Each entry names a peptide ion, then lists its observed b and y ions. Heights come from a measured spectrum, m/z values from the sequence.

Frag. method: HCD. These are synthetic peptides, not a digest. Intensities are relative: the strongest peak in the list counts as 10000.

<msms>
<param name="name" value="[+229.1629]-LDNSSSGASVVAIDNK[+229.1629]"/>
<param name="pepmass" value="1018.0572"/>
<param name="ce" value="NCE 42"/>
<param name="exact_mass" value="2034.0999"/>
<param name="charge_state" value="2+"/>
<mz_values>343.254 376.276 458.281 490.319 572.324 605.346 659.356 746.388 789.467 833.420 888.535 890.442 961.479 1048.511 1147.579 1246.648</mz_values>
<intensity_values>3401 4399 10000 8198 2800 2600 2600 1500 2000 1899 1200 2600 2900 3601 1801 1200</intensity_values>
<assignment>"b1+" "y1+" "b2+" "y2+" "b3+" "y3+" "b4+" "b5+" "y5+" "b6+" "y6+" "b7+" "b8+" "b9+" "b10+" "b11+"</assignment>
</msms>

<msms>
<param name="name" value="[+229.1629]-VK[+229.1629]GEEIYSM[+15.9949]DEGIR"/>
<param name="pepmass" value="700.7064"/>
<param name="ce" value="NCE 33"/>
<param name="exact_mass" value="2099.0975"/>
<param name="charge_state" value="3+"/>
<mz_values>175.119 329.239 343.752 345.224 372.263 436.784 474.267 501.305 557.847 589.294 639.379 682.895 736.329 813.926 823.361 878.447 906.958 963.500 986.425 1001.603 1114.687</mz_values>
<intensity_values>3723 958 958 3831 319 3403 10000 9785 6597 958 5640 2874 213 2766 958 958 745 745 851 745 851</intensity_values>
<assignment>"y1+" "b1+" "b2++" "y3+" "b3++" "b4++" "y4+" "b5++" "b6++" "y5+" "b7++" "b8++" "y6+" "b10++" "y7+" "b11++" "b12++" "b13++" "y8+" "b5+" "b6+"</assignment>
</msms>

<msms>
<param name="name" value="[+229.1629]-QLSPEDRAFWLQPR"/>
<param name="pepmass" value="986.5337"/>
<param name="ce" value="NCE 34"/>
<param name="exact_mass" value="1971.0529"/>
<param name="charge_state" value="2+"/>
<mz_values>175.119 272.172 358.229 400.230 471.313 513.314 537.304 558.345 594.817 699.394 707.865 730.380 751.381 784.440 786.922 807.923 846.462 850.952 899.467 917.499 1055.568 1073.600 1188.627 1414.723 1572.837 1700.896</mz_values>
<intensity_values>1282 4102 4614 1025 3333 513 3076 4358 1025 513 1538 1025 1025 1794 1538 1025 769 5127 10000 2563 513 4614 769 513 513 513</intensity_values>
<assignment>"y1+" "y2+" "b1+" "y3+" "b2+" "y4+" "y8++" "b3+" "y9++" "y5+" "y11++" "b10++" "y12++" "b5+" "b11++" "y13++" "y6+" "b12++" "b6+" "y7+" "b7+" "y8+" "y9+" "y11+" "b11+" "b12+"</assignment>
</msms>

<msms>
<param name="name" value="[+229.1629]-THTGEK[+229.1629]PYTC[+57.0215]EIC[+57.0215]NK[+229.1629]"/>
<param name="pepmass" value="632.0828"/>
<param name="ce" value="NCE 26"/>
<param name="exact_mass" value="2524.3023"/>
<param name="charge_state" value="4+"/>
<mz_values>285.166 325.678 371.554 376.276 378.198 382.220 458.259 468.277 490.319 491.942 526.757 545.285 556.827 588.299 625.994 650.349 679.338 686.885 707.339 717.352 737.409 755.389 763.433 817.424 881.945 892.476 938.487 979.000 1018.503 1052.507</mz_values>
<intensity_values>100 2000 400 1500 200 700 400 400 3701 600 200 1100 3101 10000 4299 8301 1100 1100 400 400 900 200 1400 600 6201 400 2800 100 200 200</intensity_values>
<assignment>"b3++" "y3++" "b6+++" "y1+" "b5++" "y4++" "b8+++" "b2+" "y2+" "b9+++" "y6++" "b10+++" "b6++" "b11+++" "b12+++" "y3+" "b13+++" "b8++" "y9++" "b14+++" "b9++" "b5+" "y4+" "b10++" "b11++" "y5+" "b12++" "y12++" "b13++" "y6+"</assignment>
</msms>